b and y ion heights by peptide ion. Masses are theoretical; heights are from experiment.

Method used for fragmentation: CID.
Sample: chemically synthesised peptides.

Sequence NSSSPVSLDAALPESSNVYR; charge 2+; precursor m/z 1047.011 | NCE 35
338.1823 77 = y2
376.1463 17 = b4
437.2507 58 = y3
473.1991 7 = b5
551.2936 85 = y4
568.2908 6 = y10++
572.2675 228 = b6
638.3256 125 = y5
659.2995 81 = b7
661.3228 10 = y12++
717.8648 16 = y13++
725.3577 339 = y6
761.3808 13 = y14++
772.3835 157 = b8
854.4003 168 = y7
859.4414 790 = y16++
887.4105 335 = b9
902.9574 183 = y17++
946.4734 361 = y18++
951.4531 10000 = y8
958.4476 244 = b10
989.9894 94 = y19++
1029.4847 1282 = b11
1064.5371 2415 = y9
1135.5742 1053 = y10
1142.5688 2402 = b12
1206.6113 662 = y11
1239.6216 28 = b13
1321.6383 1137 = y12
1368.6642 152 = b14
1434.7223 485 = y13
1455.6962 79 = b15
1521.7544 945 = y14
1542.7281 34 = b16
1620.8228 39 = y15
1656.7711 31 = b17
1717.8755 363 = y16
1755.8396 110 = b18
1804.9076 27 = y17
1891.9396 4 = y18
1918.9028 109 = b19

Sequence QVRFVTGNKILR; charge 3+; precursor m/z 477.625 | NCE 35
175.1190 1136 = y1
201.1472 262 = y3++
228.1343 145 = b2
265.1947 701 = y4++
266.1555 192 = b4++
288.2030 2622 = y2
315.6897 269 = b5++
322.2161 721 = y5++
350.7269 1736 = y6++
366.2136 295 = b6++
384.2354 1016 = b3
394.7243 3848 = b7++
401.2507 10000 = y7++
401.2871 10000 = y3
450.7849 751 = y8++
451.7458 625 = b8++
515.7933 410 = b9++
524.3191 546 = y9++
529.3820 2233 = y4
531.3038 710 = b4
572.3353 1185 = b10++
602.3697 1757 = y10++
628.8773 468 = b11++
630.3722 1913 = b5
643.4250 1410 = y5
651.9039 763 = y11++
700.4464 2024 = y6
731.4199 1122 = b6
788.4413 1105 = b7
801.4941 1338 = y7
900.5625 25 = y8
902.4843 984 = b8
1030.5792 118 = b9
1047.6310 27 = y9

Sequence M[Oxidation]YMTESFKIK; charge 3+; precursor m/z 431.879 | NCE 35
147.1128 408 = y1
260.1969 276 = y2
268.1837 331 = y4++
311.1060 1189 = b2
311.6998 2847 = y5++
376.2211 532 = y6++
388.2918 994 = y3
426.7449 634 = y7++
442.1465 532 = b3
492.2652 10000 = y8++
535.3602 610 = y4
543.1942 461 = b4
573.7968 3479 = y9++
574.2618 3479 = b9++
622.3923 1971 = y5
672.2368 379 = b5
751.4349 315 = y6
759.2688 89 = b6
852.4825 170 = y7
906.3372 39 = b7
1034.4321 124 = b8

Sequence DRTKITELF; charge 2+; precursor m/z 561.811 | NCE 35
166.0863 438 = y1
251.1426 77 = b4++
272.1353 580 = b2
279.1703 3020 = y2
307.6847 211 = b5++
358.2085 458 = b6++
373.1830 585 = b3
408.2129 829 = y3
422.7298 2257 = b7++
426.2473 194 = y7++
479.2718 9033 = b8++
501.2780 1470 = b4
504.2979 10000 = y8++
509.2606 529 = y4
614.3621 3132 = b5
622.3447 190 = y5
715.4097 1101 = b6
750.4396 150 = y6
844.4523 4329 = b7
851.4873 374 = y7
957.5364 634 = b8

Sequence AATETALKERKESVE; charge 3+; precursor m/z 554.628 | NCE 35
244.1292 209 = b3
247.1288 51 = y2
296.1529 10 = y5++
334.1609 27 = y3
373.1718 48 = b4
374.2034 368 = y6++
393.7214 2 = b8++
438.7247 126 = y7++
458.2427 92 = b9++
463.2035 43 = y4
474.2195 117 = b5
502.7722 460 = y8++
536.2933 64 = b10++
545.2566 30 = b6
559.3142 138 = y9++
591.2985 86 = y5
594.8328 774 = y10++
600.3408 151 = b11++
645.3566 3357 = y11++
658.3406 49 = b7
664.8621 190 = b12++
708.3781 233 = b13++
709.8779 2954 = y12++
747.3995 124 = y6
757.9123 3623 = b14++
760.4017 10000 = y13++
795.9203 1376 = y14++
876.4421 84 = y7
915.4782 67 = b9
1004.5371 21 = y8
1071.5793 4 = b10
1117.6212 8 = y9
1188.6583 4 = y10

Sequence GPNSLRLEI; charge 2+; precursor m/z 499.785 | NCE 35
155.0815 142 = b2
261.1445 235 = y2
265.6685 21 = y4++
269.1244 277 = b3
313.1745 24 = b6++
322.2105 15 = y5++
356.1565 743 = b4
369.7165 241 = b7++
374.2286 618 = y3
422.7480 387 = y7++
434.2378 10000 = b8++
469.2405 872 = b5
471.2744 844 = y8++
530.3297 3496 = y4
625.3416 1658 = b6
643.4138 2002 = y5
730.4457 2275 = y6
738.4257 1997 = b7
844.4887 1370 = y7
867.4683 3682 = b8

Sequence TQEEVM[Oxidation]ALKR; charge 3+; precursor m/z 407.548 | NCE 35
152.1106 26 = y2++
175.1190 84 = y1
208.6526 12 = y3++
230.1135 1967 = b2
244.1712 38 = y4++
303.2139 87 = y2
317.6889 208 = y5++
359.1561 256 = b3
367.2231 467 = y6++
416.2980 49 = y3
431.7444 754 = y7++
487.3351 1696 = y4
488.1987 1098 = b4
496.2657 10000 = y8++
523.7630 6 = b9++
560.2950 503 = y9++
587.2672 48 = b5
634.3705 55 = y5
733.4389 39 = y6
734.3026 21 = b6
805.3397 6 = b7
862.4815 1 = y7
918.4237 2 = b8

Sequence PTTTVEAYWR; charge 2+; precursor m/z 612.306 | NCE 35
175.1190 91 = y1
199.1077 641 = b2
300.1554 359 = b3
361.1983 1191 = y2
401.2031 660 = b4
412.2085 144 = y6++
462.7323 92 = y7++
500.2715 1361 = b5
513.2562 176 = y8++
524.2616 1968 = y3
563.7800 281 = y9++
595.2987 3013 = y4
629.3141 671 = b6
700.3512 504 = b7
724.3413 10000 = y5
823.4097 3677 = y6
863.4146 377 = b8
924.4574 3340 = y7
1025.5051 5874 = y8
1049.4939 211 = b9
1126.5527 1251 = y9

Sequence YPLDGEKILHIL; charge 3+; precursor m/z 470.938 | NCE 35
132.1019 2 = y1
191.6261 3 = y3++
245.1860 696 = y2
248.1681 33 = y4++
261.1234 654 = b2
304.7101 496 = y5++
368.7576 241 = y6++
374.2074 157 = b3
382.2449 415 = y3
402.2003 45 = b7++
433.2789 1296 = y7++
458.7424 308 = b8++
461.7896 2405 = y8++
489.2344 827 = b4
495.3289 623 = y4
515.2844 127 = b9++
519.3031 806 = y9++
575.8452 6870 = y10++
583.8138 4885 = b10++
608.4130 438 = y5
624.3715 10000 = y11++
640.3559 1282 = b11++
675.2985 230 = b6
736.5080 84 = y6
803.3934 233 = b7
916.4775 8 = b8
922.5720 58 = y8
1029.5615 15 = b9
1037.5990 68 = y9
1150.6830 5 = y10
1166.6205 6 = b10

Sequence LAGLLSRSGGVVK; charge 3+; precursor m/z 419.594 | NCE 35
123.5942 2 = y2++
147.1128 32 = y1
173.1284 14 = y3++
185.1284 1066 = b2
230.1499 7 = y5++
242.1499 149 = b3
246.1812 11 = y2
345.2496 3 = y3
351.7165 32 = y7++
355.2340 207 = b4
356.2292 89 = b7++
395.2325 365 = y8++
399.7452 67 = b8++
402.2711 81 = y4
428.2560 14 = b9++
451.7745 847 = y9++
456.7667 47 = b10++
459.2926 34 = y5
468.3181 89 = b5
506.3009 28 = b11++
508.3166 180 = y10++
536.8273 10000 = y11++
546.3246 61 = y6
555.3501 50 = b6
555.8351 50 = b12++
572.3458 2668 = y12++
702.4257 3 = y7
711.4512 7 = b7
789.4577 1 = y8
902.5418 1 = y9
1011.5945 7 = b11
1015.6259 2 = y10

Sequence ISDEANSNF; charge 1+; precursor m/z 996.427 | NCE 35
280.1292 221 = y2
316.1503 590 = b3
367.1612 409 = y3
445.1929 665 = b4
481.2041 2476 = y4
516.2300 1937 = b5
552.2413 1886 = y5
630.2729 4243 = b6
681.2839 1923 = y6
717.3050 3618 = b7
796.3108 5337 = y7
831.3479 10000 = b8
883.3428 630 = y8

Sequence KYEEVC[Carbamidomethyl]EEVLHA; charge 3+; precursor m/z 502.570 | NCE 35
211.1077 82 = b3++
220.1368 134 = y4++
227.1139 2104 = y2
275.6290 475 = b4++
284.6581 497 = y5++
292.1656 396 = b2
325.1632 1545 = b5++
340.1979 5752 = y3
349.1794 971 = y6++
405.1786 7290 = b6++
421.2082 1265 = b3
429.1947 10000 = y7++
439.2664 5684 = y4
469.6998 4790 = b7++
478.7289 1324 = y8++
534.2211 3306 = b8++
543.2502 1260 = y9++
550.2507 2944 = b4
568.3090 5894 = y5
583.7554 5469 = b9++
607.7715 403 = y10++
640.2974 2615 = b10++
649.3192 9795 = b5
689.3032 753 = y11++
697.3515 8687 = y6
708.8268 9307 = b11++
809.3498 1514 = b6
857.3822 1490 = y7
938.3924 661 = b7
956.4506 15 = y8
1067.4351 602 = b8
1166.5034 143 = b9

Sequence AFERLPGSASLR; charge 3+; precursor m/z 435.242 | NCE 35
175.1190 18 = y1
188.1212 3 = y3++
219.1128 1129 = b2
223.6397 49 = y4++
252.6319 47 = b4++
267.1557 102 = y5++
288.2030 55 = y2
309.1739 392 = b5++
344.1928 1455 = y7++
348.1554 90 = b3
357.7003 439 = b6++
375.2350 467 = y3
386.2110 206 = b7++
400.7349 54 = y8++
446.2722 327 = y4
465.2456 209 = b9++
478.7854 517 = y9++
504.2565 74 = b4
508.7616 35 = b10++
533.3042 216 = y5
543.3067 10000 = y10++
565.3036 4 = b11++
590.3256 344 = y6
617.3406 1433 = b5
687.3784 221 = y7
714.3933 1 = b6
771.4148 89 = b7
800.4625 9 = y8
858.4468 34 = b8
929.4839 10 = b9
1016.5160 1 = b10

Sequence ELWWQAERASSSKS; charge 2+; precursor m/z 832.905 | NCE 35
234.1448 62 = y2
243.1339 162 = b2
321.1768 653 = y3
408.2089 1304 = y4
426.2145 151 = y8++
429.2133 2202 = b3
495.2409 1376 = y5
525.7623 174 = y10++
550.2696 446 = b8++
566.2780 2023 = y6
585.7881 524 = b9++
615.2925 1366 = b4
618.8020 2544 = y11++
629.3042 617 = b10++
711.8417 10000 = y12++
716.3362 657 = b12++
722.3792 4622 = y7
743.3511 877 = b5
768.3837 3191 = y13++
780.3837 2976 = b13++
851.4218 2559 = y8
922.4589 6899 = y9
943.4308 770 = b7
1050.5175 5278 = y10
1099.5320 3379 = b8
1170.5691 4038 = b9
1236.5967 4199 = y11
1257.6011 5278 = b10
1344.6332 3967 = b11
1422.6760 557 = y12
1431.6652 4431 = b12